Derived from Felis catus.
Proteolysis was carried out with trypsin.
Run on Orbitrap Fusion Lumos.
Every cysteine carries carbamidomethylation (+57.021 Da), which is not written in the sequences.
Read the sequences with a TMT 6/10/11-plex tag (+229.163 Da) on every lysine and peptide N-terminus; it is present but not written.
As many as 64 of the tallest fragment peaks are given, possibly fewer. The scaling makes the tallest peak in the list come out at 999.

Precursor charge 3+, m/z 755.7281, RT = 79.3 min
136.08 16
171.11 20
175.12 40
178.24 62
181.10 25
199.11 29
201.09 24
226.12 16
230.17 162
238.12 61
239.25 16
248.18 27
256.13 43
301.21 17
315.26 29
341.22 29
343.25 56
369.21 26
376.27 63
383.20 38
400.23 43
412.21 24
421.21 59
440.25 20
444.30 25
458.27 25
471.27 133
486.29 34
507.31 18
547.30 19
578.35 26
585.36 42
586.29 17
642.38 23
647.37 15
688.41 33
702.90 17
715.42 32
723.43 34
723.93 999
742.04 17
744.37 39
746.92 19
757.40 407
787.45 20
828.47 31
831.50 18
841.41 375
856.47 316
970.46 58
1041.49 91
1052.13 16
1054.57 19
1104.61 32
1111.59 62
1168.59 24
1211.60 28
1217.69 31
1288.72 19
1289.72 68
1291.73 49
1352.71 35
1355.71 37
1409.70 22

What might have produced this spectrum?
AQGVGDVPTGLAEPGTDAPQR
Probability correct: 99%

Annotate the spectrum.
* 171.11 = internal-GL
* 175.12 = y(1)
* 181.10 = internal-PT-H2O
* 199.11 = internal-PT
* 201.09 = internal-AE
* 226.12 = internal-PQ
* 230.17 = intact tag
* 238.12 = internal-PTG-H2O
* 256.13 = internal-PTG
* 301.21 = b(1)
* 369.21 = internal-PTGL
* 383.20 = y(3)-NH3
* 400.23 = y(3)
* 412.21 = y(8)-H2O++
* 421.21 = y(8)++
* 440.25 = internal-PTGLA
* 471.27 = y(4)
* 486.29 = b(3)
* 585.36 = b(4)
* 586.29 = y(5)
* 642.38 = b(5)
* 744.37 = y(7)
* 757.40 = b(6)
* 828.47 = a(7)
* 841.41 = y(8)
* 856.47 = b(7)
* 970.46 = y(9)
* 1041.49 = y(10)
* 1054.57 = b(9)
* 1111.59 = b(10)
* 1211.60 = y(12)
* 1409.70 = y(14)

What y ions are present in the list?
y1, y3, y4, y5, y7, y8, y9, y10, y12 and y14.

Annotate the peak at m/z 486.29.
That's b(3) at m/z 486.29, in other words the first 3 residues (AQG), charge 1+.

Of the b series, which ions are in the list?
b1, b3, b4, b5, b6, b7, b9 and b10.